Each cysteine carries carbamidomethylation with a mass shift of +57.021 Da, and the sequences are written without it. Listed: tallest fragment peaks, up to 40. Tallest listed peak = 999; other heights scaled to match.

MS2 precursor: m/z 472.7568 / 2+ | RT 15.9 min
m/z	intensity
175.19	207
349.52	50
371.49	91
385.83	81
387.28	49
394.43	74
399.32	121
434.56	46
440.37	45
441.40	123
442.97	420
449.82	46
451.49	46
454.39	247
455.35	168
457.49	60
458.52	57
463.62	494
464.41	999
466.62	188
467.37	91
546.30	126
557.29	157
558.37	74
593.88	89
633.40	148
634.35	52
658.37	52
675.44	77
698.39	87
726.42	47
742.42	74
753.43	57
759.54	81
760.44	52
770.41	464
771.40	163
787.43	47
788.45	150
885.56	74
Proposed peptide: RLEAYHR
Match probability: 0.98
Formula: C41H65N15O11
Calculated monoisotopic mass: 943.4988 Da
Precursor error: +0.3 ppm
Matched intensity: 36%
Bonds covered: 5 of 6
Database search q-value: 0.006
Protein: Adenylate kinase isoenzyme 5 (Ak5, Q920P5)
Taxon: Mus musculus
Measured neutral mass: 943.499 Da
Fragment annotation: 175.19 (y1); 546.30 (y4); 675.44 (y5); 788.45 (y6); 399.32 (b3); 633.40 (b5); 770.41 (b6); 658.37 (y5-NH3); 753.43 (b6-NH3); 742.42 (a6); 385.83 (b6(2+) or y6-H2O(2+)); 463.62 (precursor-H2O(2+)); 634.35 (b5 13C)

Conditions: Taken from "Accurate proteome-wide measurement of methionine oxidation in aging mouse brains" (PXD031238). The sample is from Mus musculus. Sample conditions: strain: C57BL/6; material: brain cortex. Proteins were subjected to digestion with trypsin. Fragmentation by CID; spectra measured on Orbitrap Fusion Lumos. The fragment scans are low resolution (about ±0.5 m/z).